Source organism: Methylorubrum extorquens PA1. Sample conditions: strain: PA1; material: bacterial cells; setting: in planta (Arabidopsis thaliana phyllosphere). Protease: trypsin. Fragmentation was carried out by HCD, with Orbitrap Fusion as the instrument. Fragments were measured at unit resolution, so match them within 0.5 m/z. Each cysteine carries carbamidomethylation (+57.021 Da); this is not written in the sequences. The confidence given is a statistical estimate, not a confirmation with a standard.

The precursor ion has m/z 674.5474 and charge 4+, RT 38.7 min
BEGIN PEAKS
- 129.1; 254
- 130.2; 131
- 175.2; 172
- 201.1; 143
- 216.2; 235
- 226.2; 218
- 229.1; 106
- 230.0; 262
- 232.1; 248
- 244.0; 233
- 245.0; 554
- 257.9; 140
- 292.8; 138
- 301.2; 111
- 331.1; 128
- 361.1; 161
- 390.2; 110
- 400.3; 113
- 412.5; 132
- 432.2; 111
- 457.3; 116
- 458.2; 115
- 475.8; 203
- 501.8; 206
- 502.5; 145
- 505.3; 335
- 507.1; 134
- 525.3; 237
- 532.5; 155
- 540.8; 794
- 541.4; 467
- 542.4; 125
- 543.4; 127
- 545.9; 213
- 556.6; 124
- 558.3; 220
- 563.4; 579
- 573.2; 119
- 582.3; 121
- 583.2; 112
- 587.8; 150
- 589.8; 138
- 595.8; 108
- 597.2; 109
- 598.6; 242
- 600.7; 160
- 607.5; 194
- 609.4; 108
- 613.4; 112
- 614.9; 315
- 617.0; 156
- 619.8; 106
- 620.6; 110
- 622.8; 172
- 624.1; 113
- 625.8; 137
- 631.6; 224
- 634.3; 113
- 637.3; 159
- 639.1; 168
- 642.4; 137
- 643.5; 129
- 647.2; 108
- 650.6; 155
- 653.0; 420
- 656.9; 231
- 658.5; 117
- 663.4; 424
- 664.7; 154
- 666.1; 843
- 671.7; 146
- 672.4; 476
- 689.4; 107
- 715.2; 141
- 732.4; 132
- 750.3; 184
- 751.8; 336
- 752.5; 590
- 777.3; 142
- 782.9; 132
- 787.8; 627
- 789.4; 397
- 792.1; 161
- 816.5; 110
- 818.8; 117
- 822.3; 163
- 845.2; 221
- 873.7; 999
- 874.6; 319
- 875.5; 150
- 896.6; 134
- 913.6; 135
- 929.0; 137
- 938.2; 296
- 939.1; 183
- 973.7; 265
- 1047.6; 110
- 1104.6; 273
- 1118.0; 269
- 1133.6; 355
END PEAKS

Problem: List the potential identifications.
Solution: ACTQCEAEGDACFDPERNPALKR
Conf.: 0.99

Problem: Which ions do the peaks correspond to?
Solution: 873.7 y15(2+), 540.8 y9(2+), 787.8 y13(2+), 751.8 y12(2+), 938.2 y16(2+), 1118.0 y19(2+), 973.7 y17(2+), 232.1 b2, 845.2 y14(2+), 750.3 b6, 175.2 y1, 597.2 b11(2+)